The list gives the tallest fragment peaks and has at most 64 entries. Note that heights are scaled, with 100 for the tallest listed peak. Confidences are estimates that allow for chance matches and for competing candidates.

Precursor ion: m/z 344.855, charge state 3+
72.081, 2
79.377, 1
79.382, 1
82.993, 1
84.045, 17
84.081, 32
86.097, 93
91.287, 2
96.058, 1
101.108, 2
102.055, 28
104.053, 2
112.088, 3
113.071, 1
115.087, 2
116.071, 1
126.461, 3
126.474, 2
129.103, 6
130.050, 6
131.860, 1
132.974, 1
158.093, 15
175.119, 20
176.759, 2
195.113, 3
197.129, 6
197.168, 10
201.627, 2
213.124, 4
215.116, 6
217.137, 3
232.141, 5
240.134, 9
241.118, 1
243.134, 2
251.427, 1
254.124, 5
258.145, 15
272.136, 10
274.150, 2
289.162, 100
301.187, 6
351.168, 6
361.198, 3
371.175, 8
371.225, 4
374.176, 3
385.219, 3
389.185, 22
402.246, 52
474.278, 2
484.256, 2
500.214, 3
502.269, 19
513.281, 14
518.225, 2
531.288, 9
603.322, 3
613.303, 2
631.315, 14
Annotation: 289.162 -> y3 | 86.097 -> imm L/I | 402.246 -> y4 | 84.081 -> imm K-NH3 | 102.055 -> imm E | 389.185 -> b3 | 175.119 -> y1 | 502.269 -> b4 | 84.045 -> imm E-H2O | 258.145 -> b2 | 158.093 -> y1-NH3 | 631.315 -> b5 | 513.281 -> y5-H2O | 272.136 -> y3-NH3 | 240.134 -> b2-H2O | 531.288 -> y5 | 371.175 -> b3-H2O | 215.116 -> y2-NH3 | 232.141 -> y2 | 374.176 -> internal-EML | 385.219 -> y4-NH3 | 112.088 -> imm R-NH3 | 613.303 -> b5-H2O | 243.134 -> internal-LE | 104.053 -> imm M | 484.256 -> b4-H2O | 201.627 -> y4^2 | 101.108 -> a1 | 474.278 -> a4 | 241.118 -> b2-NH3
Sequence: KEMLELGGR [99%]
Calculated mass: 1031.5434 Da
Intensity explained: 85%
Bond coverage: 7 of 8
Protein match: BTB domain-containing protein (SMACR_07310, A0A8S8ZHR1)
Location: 188-196
Protein's organism: Sordaria macrospora
Order not shown by the fragments: K1-E2

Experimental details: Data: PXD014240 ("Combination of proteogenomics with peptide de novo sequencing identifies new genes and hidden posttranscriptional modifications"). Sample species: Sordaria macrospora. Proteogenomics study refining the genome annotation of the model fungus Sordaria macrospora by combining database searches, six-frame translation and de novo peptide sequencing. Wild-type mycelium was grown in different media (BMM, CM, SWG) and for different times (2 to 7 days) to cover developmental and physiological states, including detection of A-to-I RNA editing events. Recorded for this sample: strain: R19027 (wild type); genotype: wild type; genome: PRJNA391581; material: mycelium; time: 7 days; medium: BMM liquid medium; method: trypsin digestion, pH 8. Proteins were proteolysed with trypsin.